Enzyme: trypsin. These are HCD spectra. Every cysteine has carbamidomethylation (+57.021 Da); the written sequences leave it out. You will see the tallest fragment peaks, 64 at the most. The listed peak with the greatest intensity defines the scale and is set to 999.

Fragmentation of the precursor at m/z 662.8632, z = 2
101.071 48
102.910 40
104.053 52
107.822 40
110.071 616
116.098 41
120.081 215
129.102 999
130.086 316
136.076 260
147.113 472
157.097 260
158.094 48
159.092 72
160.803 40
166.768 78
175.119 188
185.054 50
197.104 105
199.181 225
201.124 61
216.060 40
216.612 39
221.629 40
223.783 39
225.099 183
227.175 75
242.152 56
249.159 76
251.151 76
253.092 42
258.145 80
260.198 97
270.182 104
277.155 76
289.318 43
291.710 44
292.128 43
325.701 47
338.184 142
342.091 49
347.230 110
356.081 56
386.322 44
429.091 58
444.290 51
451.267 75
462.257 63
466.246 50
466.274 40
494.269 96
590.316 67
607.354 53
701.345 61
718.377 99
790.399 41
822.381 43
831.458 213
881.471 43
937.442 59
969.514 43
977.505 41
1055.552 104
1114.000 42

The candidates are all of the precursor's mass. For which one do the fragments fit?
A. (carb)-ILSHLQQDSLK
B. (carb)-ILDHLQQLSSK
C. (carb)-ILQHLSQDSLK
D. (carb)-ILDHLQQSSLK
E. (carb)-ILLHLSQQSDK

A
Totals of matched b and y ions: 12 for A, 4 for B, 8 for C, 6 for D and 4 for E.

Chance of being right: 99%
Fragment annotation: 101.07 -> immonium Q, 110.07 -> immonium H, 129.10 -> a1, 130.09 -> y1-NH3, 147.11 -> y1, 157.10 -> b1, 197.10 -> int(SH-CO), 201.12 -> int(LS), 225.10 -> int(SH), 242.15 -> int(LQ), 251.15 -> int(HL), 260.20 -> y2, 270.18 -> b2, 338.18 -> int(LSH), 347.23 -> y3, 451.27 -> int(LSHL), 462.26 -> y4, 494.27 -> b4, 590.32 -> y5, 607.35 -> b5, 701.35 -> y6-NH3, 718.38 -> y6, 831.46 -> y7, 1055.55 -> y9